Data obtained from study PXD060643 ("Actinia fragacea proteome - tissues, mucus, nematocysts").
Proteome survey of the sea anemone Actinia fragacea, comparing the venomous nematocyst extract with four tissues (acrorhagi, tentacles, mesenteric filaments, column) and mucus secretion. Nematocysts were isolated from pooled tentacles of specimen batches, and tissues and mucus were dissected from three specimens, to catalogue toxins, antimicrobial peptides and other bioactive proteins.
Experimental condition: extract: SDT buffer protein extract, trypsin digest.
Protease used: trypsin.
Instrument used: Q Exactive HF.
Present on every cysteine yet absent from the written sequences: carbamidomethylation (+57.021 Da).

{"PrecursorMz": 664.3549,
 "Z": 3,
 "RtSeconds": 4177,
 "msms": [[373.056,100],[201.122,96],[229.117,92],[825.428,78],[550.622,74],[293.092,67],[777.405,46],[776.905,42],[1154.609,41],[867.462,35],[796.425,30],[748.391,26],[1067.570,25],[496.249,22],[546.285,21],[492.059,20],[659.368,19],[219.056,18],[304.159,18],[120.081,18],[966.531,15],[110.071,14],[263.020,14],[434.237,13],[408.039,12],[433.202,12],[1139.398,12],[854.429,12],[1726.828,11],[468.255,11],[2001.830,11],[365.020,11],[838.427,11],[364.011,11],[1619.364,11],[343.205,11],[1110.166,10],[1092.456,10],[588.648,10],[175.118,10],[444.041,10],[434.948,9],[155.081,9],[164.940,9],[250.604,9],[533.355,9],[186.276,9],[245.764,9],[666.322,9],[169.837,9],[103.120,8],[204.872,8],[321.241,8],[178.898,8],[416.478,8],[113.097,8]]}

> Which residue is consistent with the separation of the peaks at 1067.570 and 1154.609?
Observed 87.039, residue mass 87.032, matched to serine (S).

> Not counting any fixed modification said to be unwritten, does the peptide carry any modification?
None.

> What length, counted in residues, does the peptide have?
The peptide is 19 residues long.

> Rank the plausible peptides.
DILPGGGNLSTVAHIIEER (0.99)

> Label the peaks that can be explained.
201.12 a2
229.12 b2
825.43 y16^2
550.62 y16^3
777.41 y15^2 isotope
776.91 y15^2
1154.61 y10
867.46 y7
796.43 y6
748.39 y14^2
1067.57 y9
496.25 internal-PGGGNL
546.29 y4
659.37 y5
304.16 y2
966.53 y8
110.07 immonium H
434.24 y7^2
433.20 y3
175.12 y1
155.08 internal-PG